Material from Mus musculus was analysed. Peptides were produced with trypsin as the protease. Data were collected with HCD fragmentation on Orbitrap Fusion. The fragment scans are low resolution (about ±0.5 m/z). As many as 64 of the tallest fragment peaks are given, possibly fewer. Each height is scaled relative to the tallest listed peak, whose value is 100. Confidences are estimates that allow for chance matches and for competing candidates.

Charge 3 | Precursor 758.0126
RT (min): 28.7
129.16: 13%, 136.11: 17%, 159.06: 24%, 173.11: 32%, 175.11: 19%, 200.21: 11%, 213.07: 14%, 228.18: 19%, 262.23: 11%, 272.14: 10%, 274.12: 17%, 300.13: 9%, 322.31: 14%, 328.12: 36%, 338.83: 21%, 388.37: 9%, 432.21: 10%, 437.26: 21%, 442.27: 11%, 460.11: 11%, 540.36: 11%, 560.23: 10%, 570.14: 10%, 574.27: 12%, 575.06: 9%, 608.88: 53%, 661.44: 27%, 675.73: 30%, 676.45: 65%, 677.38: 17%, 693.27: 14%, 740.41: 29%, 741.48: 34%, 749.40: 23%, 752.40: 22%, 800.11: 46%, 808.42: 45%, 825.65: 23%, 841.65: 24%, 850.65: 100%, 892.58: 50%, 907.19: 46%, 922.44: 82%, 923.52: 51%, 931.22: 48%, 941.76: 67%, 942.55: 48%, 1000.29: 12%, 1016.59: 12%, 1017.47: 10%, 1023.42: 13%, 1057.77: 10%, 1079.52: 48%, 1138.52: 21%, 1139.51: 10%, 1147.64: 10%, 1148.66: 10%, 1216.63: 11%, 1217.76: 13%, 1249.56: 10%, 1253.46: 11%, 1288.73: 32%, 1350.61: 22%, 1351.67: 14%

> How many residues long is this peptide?
19 amino acid residues.

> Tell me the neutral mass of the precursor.
2271.016 Da, the result of (m/z minus 1.00728) times 3.

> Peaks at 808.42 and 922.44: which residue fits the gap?
A residue mass of 114.04, that of asparagine (N), matches the observed gap of 114.02.

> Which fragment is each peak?
175.11 = y1 +R | 676.45 = y5 | 338.83 = y5++ | 892.58 = y7 +SE | 1023.42 = y8 +M | 1138.52 = y9 +D | 570.14 = y9++ | 1253.46 = y10 +D | 1350.61 = y11 +P | 675.73 = y11++ | 907.19 = y15++ | 560.23 = b5 | 661.44 = b6 +T | 808.42 = b7 +F | 922.44 = b8 +N | 1249.56 = b11 +PDD | 442.27 = b4-NH3 | 129.16 = a1 | 752.40 = precursor-H2O+++ | 677.38 = y5 M+1 | 923.52 = b8 M+1 | 1139.51 = y9 M+1 | 1351.67 = y11 M+1

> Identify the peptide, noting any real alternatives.
RSQSTTFNPDDMSEPEFKR 99%

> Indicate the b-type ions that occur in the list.
b5, b6, b7, b8 and b11.

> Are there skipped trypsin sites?
After R1 and K18; 2 in total.

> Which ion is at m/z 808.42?
For m/z 808.42, the assignment is b7: the first 7 residues (RSQSTTF), charge 1+.

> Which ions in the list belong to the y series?
y1, y5, y7, y8, y9, y10, y11 and y15.